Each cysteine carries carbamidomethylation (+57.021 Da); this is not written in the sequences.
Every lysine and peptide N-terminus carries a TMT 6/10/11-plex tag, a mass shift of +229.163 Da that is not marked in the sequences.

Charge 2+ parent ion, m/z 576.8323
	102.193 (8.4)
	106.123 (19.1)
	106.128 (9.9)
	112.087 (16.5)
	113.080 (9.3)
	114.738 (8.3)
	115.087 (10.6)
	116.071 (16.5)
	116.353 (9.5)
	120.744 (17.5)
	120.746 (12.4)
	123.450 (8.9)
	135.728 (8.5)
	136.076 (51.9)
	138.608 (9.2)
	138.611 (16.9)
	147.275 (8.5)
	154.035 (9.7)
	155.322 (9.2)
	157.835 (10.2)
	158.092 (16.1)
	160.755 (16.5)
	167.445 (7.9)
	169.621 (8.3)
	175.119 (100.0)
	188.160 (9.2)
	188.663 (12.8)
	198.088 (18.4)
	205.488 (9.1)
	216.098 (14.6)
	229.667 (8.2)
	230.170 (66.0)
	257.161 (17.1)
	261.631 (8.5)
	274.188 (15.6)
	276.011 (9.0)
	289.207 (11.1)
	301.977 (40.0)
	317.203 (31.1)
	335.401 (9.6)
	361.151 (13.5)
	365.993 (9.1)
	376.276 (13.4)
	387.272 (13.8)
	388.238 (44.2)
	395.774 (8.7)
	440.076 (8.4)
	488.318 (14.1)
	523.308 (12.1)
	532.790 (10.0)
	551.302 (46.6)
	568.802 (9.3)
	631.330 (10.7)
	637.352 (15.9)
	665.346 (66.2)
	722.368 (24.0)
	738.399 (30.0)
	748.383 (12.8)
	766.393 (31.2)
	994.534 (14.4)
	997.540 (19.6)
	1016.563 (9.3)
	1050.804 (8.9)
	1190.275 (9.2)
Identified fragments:
112.087,Imm-R-NH3
136.076,Imm-Y
158.092,y1-NH3
175.119,y1
198.088,internal NT-H2O
216.098,internal NT
230.170,cleaved tag
257.161,y2-NH3
274.188,y2
289.207,a1
317.203,b1
387.272,y3
388.238,b2
488.318,y4
523.308,a3
551.302,b3
637.352,a4
665.346,b4
738.399,a5
748.383,b5-H2O
766.393,b5
Assignment: SAYNTLVR (confidence 0.99)
Mods: only the fixed ones
Molecular formula: C48[13C]4H86N13[15N]O15
Calculated monoisotopic mass: 1151.6502 Da
Explained intensity: 56%
Protein match: TIM2 protein (timeout, Q9NAX2)
Protein's organism: Drosophila melanogaster
Observed mass: 1151.650 Da
Residues whose order the peaks leave open: none

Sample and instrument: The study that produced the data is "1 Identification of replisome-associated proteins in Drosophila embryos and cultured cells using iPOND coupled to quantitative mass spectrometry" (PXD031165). Sample source (organism): Drosophila melanogaster. Recorded for this sample: material: whole embryos; time: 3-5 h after egg laying (post-MZT); extract: iPOND streptavidin pull-down of EdU-labelled nascent chromatin; multiplexed conditions: EdU pulse and thymidine chase replicates. The enzyme used for digestion was trypsin. The peptide ions were fragmented by HCD.